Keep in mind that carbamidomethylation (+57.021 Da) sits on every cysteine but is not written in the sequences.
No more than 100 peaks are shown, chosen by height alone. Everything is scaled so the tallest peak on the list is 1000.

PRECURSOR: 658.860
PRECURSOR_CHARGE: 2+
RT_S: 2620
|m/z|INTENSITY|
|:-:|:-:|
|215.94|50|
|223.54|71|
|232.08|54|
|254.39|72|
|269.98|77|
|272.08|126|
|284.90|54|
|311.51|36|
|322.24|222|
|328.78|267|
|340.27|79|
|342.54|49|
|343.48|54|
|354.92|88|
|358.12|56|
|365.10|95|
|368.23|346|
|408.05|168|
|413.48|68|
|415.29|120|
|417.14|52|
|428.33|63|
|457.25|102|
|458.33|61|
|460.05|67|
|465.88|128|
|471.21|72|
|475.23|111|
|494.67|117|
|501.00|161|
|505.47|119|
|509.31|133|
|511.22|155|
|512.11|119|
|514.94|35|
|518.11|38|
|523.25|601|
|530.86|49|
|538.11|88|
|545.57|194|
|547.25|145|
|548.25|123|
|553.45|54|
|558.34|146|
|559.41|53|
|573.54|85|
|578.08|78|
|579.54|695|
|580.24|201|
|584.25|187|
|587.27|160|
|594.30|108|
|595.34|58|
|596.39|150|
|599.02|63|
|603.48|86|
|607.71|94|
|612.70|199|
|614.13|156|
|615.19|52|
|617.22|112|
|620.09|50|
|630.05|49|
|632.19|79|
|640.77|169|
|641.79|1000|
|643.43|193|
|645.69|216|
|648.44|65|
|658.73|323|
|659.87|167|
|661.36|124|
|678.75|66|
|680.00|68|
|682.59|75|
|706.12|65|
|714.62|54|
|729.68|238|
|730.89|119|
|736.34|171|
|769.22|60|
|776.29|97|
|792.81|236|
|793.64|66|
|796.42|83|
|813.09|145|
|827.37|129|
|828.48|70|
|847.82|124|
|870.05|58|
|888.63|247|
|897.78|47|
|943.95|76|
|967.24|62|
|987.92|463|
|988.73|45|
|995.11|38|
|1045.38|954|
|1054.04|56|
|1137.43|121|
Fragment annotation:
322.24: y2
776.29: y6
1045.38: y9
579.54: y10^2+
272.08: b3
769.22: b8
417.14: y3-18
408.05: b5-18
523.25: y9^2+ or b6-18
Peptide call: SAIGPDMPIIFR (confidence 98%)
Mods: none; Elemental formula: C60H97N15O16S; Calculated mass: 1315.6958 Da; Matched intensity: 21%; Bonds covered: 5 of 11; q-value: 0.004

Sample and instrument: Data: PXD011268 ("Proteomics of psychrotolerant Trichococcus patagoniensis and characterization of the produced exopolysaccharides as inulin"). The sample analysed here came from Trichococcus patagoniensis. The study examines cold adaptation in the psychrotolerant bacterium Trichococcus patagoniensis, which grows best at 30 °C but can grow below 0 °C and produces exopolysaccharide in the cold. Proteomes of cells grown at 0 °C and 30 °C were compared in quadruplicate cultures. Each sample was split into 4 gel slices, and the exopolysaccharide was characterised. Sample details: strain: DSM 18806T; material: cells; treatment: growth at 0 °C; extract: French press lysate, in-gel tryptic digest; fraction: gel slice b. Protease used: trypsin. Mass spectrometer: LTQ Orbitrap. Fragmentation method: CID. Fragment tolerance: 0.5 m/z.